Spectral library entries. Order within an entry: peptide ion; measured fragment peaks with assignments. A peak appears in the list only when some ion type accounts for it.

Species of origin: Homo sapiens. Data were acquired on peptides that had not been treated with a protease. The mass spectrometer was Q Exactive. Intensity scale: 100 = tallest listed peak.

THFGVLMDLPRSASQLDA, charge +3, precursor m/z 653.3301
101.070|9[imm. Q] 104.053|7[imm. M] 110.072|9[imm. H] 120.081|9[imm. F] 187.071|13[y(2)-H2O]
205.081|43[y(2)] 229.118|17[int DL] 239.113|57[b(2)] 386.181|21[b(3)] 542.271|28[b(5)]
627.323|9[int PRSASQ] 655.355|24[b(6)] 901.420|23[b(8)] 1014.497|8[b(9)] 1425.731|14[b(13)]
1494.741|16[b(14)-H2O] 1512.759|27[b(14)] 1622.807|41[b(15)-H2O] 1640.824|100[b(15)]
Match confidence: 0.99